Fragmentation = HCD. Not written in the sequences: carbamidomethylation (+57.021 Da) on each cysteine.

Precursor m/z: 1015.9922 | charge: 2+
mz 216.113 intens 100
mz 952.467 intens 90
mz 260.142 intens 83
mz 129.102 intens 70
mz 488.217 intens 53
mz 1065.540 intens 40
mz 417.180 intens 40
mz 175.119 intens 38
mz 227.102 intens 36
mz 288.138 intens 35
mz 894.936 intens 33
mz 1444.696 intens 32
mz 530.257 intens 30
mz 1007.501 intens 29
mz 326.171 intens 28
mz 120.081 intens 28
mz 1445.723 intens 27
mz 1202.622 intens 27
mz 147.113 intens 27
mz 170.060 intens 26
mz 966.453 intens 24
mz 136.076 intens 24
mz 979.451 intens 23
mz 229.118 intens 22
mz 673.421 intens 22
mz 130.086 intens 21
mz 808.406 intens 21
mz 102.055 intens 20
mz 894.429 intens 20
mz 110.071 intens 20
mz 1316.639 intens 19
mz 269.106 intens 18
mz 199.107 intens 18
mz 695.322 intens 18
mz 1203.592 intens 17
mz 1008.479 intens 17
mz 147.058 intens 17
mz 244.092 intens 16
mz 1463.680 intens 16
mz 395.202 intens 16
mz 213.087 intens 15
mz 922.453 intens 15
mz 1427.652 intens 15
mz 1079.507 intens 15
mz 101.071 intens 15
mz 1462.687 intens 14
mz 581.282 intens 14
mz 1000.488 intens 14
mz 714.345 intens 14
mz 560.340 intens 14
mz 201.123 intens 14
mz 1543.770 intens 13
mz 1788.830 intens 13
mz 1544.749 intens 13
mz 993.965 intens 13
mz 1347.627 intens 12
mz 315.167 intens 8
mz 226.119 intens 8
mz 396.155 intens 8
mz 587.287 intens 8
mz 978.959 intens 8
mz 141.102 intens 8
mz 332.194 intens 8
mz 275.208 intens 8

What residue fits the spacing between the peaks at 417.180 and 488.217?
The gap equals 71.037 and corresponds to alanine (A), which has a residue mass of 71.037.

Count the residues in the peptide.
Number of residues: 17.

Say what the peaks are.
175.12 y1 +R, 395.20 y3 +GY, 581.28 y4 +W, 695.32 y5 +N, 808.41 y6 +L, 952.47 y8 +GS, 1065.54 y9 +I, 1202.62 y10 +H, 1316.64 y11 +N, 1444.70 y12 +Q, 1543.77 y13 +V, 288.14 b2 +[Carbamyl]-MI, 417.18 b3 +E, 488.22 b4 +A, 587.29 b5 +V, 966.45 b8 +QNH, 714.35 y12-NH3²⁺, 147.06 a1, 260.14 a2, 1007.50 prec-NH3²⁺, 201.12 int(SL), 315.17 int(SLN), 101.07 imm Q, 102.06 imm E, 110.07 imm H, 136.08 imm Y

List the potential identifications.
[Carbamyl]-MIEAVQNHIGSLNWGYR 90%

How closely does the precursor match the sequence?
The mass error is -4.6 ppm, as the calculated m/z is 1015.9969.

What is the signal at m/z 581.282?
m/z 581.282 = y4; the last 4 residues (WGYR), charge 1+.

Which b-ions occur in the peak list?
b2, b3, b4, b5 and b8.